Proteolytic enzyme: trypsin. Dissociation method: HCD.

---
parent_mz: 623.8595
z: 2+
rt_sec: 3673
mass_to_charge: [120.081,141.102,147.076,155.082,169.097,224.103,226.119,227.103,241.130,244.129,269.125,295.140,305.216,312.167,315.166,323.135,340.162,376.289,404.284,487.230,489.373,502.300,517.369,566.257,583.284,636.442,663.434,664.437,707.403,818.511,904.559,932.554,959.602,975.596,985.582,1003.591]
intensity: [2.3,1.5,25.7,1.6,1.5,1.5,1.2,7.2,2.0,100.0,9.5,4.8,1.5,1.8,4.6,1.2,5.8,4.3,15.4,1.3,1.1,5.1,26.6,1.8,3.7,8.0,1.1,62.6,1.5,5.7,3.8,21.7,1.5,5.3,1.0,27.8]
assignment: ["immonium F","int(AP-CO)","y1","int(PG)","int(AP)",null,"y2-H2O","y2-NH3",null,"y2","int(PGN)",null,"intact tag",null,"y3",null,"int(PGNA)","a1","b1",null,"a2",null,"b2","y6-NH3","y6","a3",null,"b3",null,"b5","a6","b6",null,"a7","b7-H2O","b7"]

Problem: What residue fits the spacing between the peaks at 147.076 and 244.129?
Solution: Taking the difference yields 97.053, in agreement with proline (P), residue mass 97.053.

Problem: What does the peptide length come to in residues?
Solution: The peptide has 9 residues.

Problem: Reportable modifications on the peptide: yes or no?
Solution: The answer is yes: a TMTpro tag on the N-terminus.

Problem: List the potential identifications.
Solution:
#1 [+304.2071]-VLFPGNAPQ (very strong)

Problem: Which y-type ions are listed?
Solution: y1, y2, y3 and y6.

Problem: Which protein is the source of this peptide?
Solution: Microtubule-associated protein 1A (Map1a, Q9QYR6), residues 265 to 273.

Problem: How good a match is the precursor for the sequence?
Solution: Using the theoretical m/z of 623.8594, one obtains an error of +0.2 ppm.

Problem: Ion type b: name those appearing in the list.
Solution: b1, b2, b3, b5, b6 and b7.